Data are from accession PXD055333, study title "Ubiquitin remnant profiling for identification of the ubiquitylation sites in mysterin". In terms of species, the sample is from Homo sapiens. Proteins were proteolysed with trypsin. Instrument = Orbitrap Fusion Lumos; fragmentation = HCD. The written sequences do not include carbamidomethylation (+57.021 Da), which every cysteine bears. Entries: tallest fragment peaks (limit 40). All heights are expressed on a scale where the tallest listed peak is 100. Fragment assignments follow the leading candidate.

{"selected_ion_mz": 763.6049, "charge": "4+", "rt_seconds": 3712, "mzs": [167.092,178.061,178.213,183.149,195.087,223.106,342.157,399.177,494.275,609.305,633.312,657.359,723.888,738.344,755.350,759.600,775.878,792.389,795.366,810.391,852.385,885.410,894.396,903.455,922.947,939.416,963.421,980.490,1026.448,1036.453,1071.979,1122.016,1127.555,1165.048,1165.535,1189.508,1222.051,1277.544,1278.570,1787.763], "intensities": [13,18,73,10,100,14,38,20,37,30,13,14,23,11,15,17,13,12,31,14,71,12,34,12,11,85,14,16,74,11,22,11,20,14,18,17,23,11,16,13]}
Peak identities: 167.092 = a(2), 195.087 = b(2), 342.157 = b(3), 399.177 = b(4), 494.275 = y(4), 609.305 = b(6), 738.344 = y(6), 792.389 = b(8)-H2O, 795.366 = y(7), 810.391 = b(8), 852.385 = y(8), 894.396 = y(16)^2, 922.947 = b(17)-H2O^2, 939.416 = y(9), 980.490 = b(10), 1026.448 = y(10), 1036.453 = y(18)^2, 1071.979 = y(19)^2, 1127.555 = b(11), 1165.048 = y(21)^2, 1189.508 = y(11), 1222.051 = b(23)^2, 1278.570 = y(23)^2, 1787.763 = y(16)
Proposed sequence: GHFGPINSVAFHPDGK[GG]SYSSGGEDGYVR
How sure: 99%
Theoretical neutral mass: 3050.3907 Da
Error: -0.1 ppm
Intensity explained: 72%
From protein: Eukaryotic translation initiation factor 3 subunit I (EIF3I, Q13347)
Neutral mass: 3050.390 Da
Residues whose order the peaks leave open: G1-H2, P13-S17, G25-R28